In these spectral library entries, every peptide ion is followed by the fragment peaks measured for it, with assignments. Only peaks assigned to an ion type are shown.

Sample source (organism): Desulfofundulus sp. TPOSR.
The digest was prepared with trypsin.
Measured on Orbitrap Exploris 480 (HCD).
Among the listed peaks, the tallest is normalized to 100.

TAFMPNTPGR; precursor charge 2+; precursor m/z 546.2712
104.054 6 Imm-M
120.081 47 Imm-F
145.098 18 a2
155.082 15 b2-H2O
173.093 100 b2
175.120 34 y1
320.162 28 b3
321.173 22 y6++
329.193 6 y3
430.236 6 y4
641.340 95 y6
772.384 21 y7
919.449 21 y8
Estimated confidence: 0.99

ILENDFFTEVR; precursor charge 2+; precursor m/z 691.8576
102.056 15 Imm-E
120.083 18 Imm-F
175.121 8 y1
199.182 76 a2
201.124 9 int(EV-CO)
215.140 9 int(LE-CO)
227.177 31 b2
229.120 12 int(EV)
243.136 12 int(LE)
274.190 15 y2
403.229 9 y3
504.279 23 y4
626.799 10 y10-NH3++
651.350 34 y5
732.375 22 b6
798.416 44 y6
913.451 28 y7
1027.498 59 y8
1138.516 19 y9-H2O
1139.531 20 y9-NH3
1156.535 100 y9
1269.609 34 y10
Estimated confidence: 0.99